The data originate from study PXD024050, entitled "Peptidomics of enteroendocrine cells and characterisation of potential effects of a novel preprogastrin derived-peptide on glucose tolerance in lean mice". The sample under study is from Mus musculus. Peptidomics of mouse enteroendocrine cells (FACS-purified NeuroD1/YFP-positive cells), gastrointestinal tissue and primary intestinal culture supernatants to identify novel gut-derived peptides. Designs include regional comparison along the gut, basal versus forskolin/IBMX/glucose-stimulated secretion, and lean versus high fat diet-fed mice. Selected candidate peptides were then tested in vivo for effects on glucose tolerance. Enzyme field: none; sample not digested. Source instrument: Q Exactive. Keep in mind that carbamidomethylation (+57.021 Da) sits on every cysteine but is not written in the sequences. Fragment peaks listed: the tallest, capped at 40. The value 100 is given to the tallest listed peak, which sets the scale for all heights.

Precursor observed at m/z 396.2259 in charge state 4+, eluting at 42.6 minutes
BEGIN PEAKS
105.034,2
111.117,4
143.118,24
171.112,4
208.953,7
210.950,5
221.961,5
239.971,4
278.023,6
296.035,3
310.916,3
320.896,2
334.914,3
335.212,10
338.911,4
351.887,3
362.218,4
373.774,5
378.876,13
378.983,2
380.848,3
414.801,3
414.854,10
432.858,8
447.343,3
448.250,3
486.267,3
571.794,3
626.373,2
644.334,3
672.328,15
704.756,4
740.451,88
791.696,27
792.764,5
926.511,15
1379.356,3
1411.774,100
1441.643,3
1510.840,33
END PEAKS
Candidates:
#1 AVLRTDGEPRARLGA - 90%
PTMs: none | Chemical formula: C66H116N24O21 | Mass error: -0.1 ppm | Share of listed intensity explained: 62% | Bonds covered: 5 of 14 | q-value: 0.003 | Source protein: Cholecystokinin (Cck, P09240) | Species: Mus musculus | Neutral mass: 1580.874 Da | Order taken from the database: L3-R4, T5-D6, G7-E8, P9-A15
Peaks accounted for:
m/z 740.451: y7
m/z 926.511: y9
m/z 571.794: y11++
m/z 1411.774: y13
m/z 1510.840: y14
m/z 171.112: b2
m/z 626.373: y6-NH3
m/z 362.218: y7-NH3++
m/z 143.118: a2
m/z 486.267: int LRTD